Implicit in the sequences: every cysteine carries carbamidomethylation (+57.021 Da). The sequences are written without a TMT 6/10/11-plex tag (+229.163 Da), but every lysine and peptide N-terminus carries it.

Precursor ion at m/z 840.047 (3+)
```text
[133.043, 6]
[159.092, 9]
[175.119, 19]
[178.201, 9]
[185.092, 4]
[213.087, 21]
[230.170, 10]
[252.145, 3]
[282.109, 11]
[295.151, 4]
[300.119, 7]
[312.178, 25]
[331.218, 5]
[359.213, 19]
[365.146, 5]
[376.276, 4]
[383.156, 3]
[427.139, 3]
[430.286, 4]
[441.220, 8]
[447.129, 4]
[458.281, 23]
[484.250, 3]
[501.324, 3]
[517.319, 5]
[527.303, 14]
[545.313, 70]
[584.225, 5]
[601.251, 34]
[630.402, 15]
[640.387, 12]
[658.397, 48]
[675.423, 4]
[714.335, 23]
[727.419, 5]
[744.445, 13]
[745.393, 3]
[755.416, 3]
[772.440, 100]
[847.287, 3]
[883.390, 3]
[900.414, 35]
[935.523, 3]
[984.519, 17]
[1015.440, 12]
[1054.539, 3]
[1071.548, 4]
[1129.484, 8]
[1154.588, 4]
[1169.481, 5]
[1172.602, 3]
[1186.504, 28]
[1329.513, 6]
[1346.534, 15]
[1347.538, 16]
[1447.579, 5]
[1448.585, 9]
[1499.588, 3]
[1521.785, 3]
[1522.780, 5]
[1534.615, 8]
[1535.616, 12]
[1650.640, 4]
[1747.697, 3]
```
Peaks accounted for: b5 at 772.44 | b3 at 545.31 | b4 at 658.40 | y6 at 900.41 | y4 at 601.25 | y9 at 1186.50 | y2 at 312.18 | y5 at 714.34 | b2 at 458.28 | internal PD at 213.09 | y1 at 175.12 | b1 at 359.21 | b7 at 984.52 | y10 iso1 at 1347.54 | a4 at 630.40 | y10 at 1346.53 | b3-H2O at 527.30 | a5 at 744.45 | y7 at 1015.44 | b4-H2O at 640.39 | y12 iso1 at 1535.62 | internal PDS-H2O at 282.11 | tag ion at 230.17 | imm. W at 159.09 | y8 at 1129.48 | y3 at 441.22 | y12 at 1534.62 | internal PDS at 300.12 | y10-NH3 at 1329.51 | imm. C(cam) at 133.04 | y4-NH3 at 584.23 | a3 at 517.32 | a1 at 331.22 | y9-NH3 at 1169.48 | y11 at 1447.58 | b8 at 1071.55 | internal CGND at 447.13 | y2-NH3 at 295.15 | internal PD-CO at 185.09 | a2 at 430.29 | b9-H2O at 1154.59 | b5-NH3 at 755.42 | b9 at 1172.60 | internal CEH at 427.14 | y6-NH3 at 883.39
Potential peptides:
  EVSINPDSTCGNDWICEHR [99%]
Chemical formula: C101[13C]4H161N30[15N]O37S2
Calculated monoisotopic mass: 2517.1216 Da
Bond coverage: 17 of 18
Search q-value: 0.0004
Organism: Mus musculus

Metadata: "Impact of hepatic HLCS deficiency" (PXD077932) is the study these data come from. The origin of the sample is Mus musculus. Conditions of this sample: run type: fraction series; material: liver; genotype: Hlcs floxed; time: 24 h fasted; tmt mix: eGFP-injected control and iCre-injected Hlcs liver knockout; fraction: 21. Enzyme used for proteolysis: trypsin. Mass spectrometer Orbitrap Fusion Lumos, fragmentation HCD.